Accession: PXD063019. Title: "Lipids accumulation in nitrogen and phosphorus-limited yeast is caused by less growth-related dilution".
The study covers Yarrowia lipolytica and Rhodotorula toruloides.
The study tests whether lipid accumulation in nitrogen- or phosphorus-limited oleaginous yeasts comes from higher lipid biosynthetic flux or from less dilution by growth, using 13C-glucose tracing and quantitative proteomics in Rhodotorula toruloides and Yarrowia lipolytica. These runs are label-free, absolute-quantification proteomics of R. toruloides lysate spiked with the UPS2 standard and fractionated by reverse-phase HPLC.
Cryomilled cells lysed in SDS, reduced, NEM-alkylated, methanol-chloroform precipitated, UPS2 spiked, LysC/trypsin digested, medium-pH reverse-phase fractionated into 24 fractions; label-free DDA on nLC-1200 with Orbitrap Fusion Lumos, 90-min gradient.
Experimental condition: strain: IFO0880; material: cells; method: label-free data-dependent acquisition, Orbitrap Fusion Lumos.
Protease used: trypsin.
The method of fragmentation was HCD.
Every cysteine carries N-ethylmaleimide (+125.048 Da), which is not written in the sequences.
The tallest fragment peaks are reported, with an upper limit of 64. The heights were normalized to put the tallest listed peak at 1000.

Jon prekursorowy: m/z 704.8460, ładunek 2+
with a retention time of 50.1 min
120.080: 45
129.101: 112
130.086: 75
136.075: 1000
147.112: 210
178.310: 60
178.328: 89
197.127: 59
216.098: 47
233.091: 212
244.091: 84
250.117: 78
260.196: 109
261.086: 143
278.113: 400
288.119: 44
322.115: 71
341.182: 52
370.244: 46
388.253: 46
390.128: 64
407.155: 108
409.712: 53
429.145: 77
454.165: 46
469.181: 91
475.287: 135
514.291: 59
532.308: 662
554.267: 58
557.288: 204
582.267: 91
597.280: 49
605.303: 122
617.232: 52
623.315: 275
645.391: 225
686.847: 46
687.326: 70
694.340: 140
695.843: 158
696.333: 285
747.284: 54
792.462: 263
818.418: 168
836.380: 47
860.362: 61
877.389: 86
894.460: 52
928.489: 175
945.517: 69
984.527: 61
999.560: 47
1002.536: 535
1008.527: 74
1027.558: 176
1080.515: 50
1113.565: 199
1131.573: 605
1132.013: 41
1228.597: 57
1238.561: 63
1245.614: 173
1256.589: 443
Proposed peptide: YNEGH(+15.99)FLGSQIK
Assignment confidence: probable, 90%
Runners-up: none in contention
Modified residues: oxidation on H5
Calculated monoisotopic mass: 1407.6783 Da
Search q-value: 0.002
Precursor neutral mass: 1407.677 Da
Stretches of unproven order: none
Ion assignments:
imm F	120.080
y1-H2O+	129.101
y1-NH3+	130.086
imm Y	136.075
y1+	147.112
internal SQ	216.098
internal NE	244.091
a2+	250.117
y2+	260.196
b2-NH3+	261.086
b2+	278.113
y3-H2O+	370.244
y3+	388.253
b3-NH3+	390.128
b3+	407.155
internal NEGH(+15.99)	454.165
y4+	475.287
y5-H2O+	514.291
y5+	532.308
y10-H2O++	557.288
b5+	617.232
y11++	623.315
y6+	645.391
parent-H2O++	695.843
parent-NH3++	696.333
b6-NH3+	747.284
y7+	792.462
b7-NH3+	860.362
b7+	877.389
y8-NH3+	928.489
y8+	945.517
y9-H2O+	984.527
y9+	1002.536
y10-H2O+	1113.565
y10+	1131.573
y11-NH3+	1228.597
y11+	1245.614